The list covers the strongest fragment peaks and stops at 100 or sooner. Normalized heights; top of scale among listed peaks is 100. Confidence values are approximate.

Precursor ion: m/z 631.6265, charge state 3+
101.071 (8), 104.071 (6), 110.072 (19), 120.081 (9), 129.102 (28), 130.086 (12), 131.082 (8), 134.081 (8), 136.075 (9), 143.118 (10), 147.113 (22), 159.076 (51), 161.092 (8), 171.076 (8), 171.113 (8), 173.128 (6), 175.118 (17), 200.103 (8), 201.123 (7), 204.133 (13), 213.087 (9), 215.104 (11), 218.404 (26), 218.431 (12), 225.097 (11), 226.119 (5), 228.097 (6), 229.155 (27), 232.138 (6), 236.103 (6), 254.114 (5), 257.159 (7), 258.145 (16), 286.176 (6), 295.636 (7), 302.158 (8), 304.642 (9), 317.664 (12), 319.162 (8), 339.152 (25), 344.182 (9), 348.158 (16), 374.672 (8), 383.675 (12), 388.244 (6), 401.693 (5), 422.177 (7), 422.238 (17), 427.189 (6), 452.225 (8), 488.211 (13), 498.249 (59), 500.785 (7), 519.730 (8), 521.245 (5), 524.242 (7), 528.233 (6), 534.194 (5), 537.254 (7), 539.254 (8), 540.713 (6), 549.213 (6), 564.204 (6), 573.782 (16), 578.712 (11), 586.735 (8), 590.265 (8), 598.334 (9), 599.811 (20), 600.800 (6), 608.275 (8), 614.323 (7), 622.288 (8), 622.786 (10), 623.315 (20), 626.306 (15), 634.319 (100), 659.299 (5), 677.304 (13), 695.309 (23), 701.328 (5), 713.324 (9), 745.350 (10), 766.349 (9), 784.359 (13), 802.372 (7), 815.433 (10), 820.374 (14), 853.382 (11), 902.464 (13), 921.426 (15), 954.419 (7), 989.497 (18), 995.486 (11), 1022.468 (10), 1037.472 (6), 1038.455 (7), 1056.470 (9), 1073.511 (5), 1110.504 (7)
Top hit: HSLNSSSASTTE[Carbamidomethyl]PDFQK - 90%
Elemental formula: C78H121N23O32 | Precursor mass error: +1.5 ppm | Backbone bonds with an ion: 11 of 16 | Protein: Leucine-rich PPR motif-containing protein, mitochondrial (LRPPRC, P42704) | Residues: 1021-1037 | Neutral mass: 1891.858 Da | Residues the ladder does not order: H1-S2, L3-N4, P13-D14, F15-Q16
Fragment annotation:
Imm-Q	101.07
Imm-H	110.07
Imm-F	120.08
y1-H2O	129.10
y1-NH3	130.09
y1	147.11
b2	225.10
y2-H2O	257.16
y2-NH3	258.15
b6-H2O++	304.64
y5++	317.66
b7-H2O++	348.16
b8-H2O++	383.68
y6-H2O++	401.69
y3	422.24
b9-H2O++	427.19
b4	452.23
internal PDFQ	488.21
b5-H2O	521.25
b11-H2O++	528.23
b11++	537.25
b5	539.25
b6-H2O	608.28
y5	634.32
b7-H2O	695.31
b7	713.32
b8-H2O	766.35
b8	784.36
y6-H2O	802.37
y6	820.37
b9-H2O	853.38
y7	921.43
b10-H2O	954.42
y8	1022.47
b11-NH3	1056.47

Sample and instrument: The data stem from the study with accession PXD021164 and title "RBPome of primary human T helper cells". In terms of species, the sample is from Homo sapiens. The sample: material: CD4+ T helper cells (TH0 culture); treatment: UV crosslinking; extract: oligo-dT RNA interactome capture eluate, RNase treated. Protease for the digest: trypsin. Spectra were recorded on Q Exactive HF using HCD fragmentation.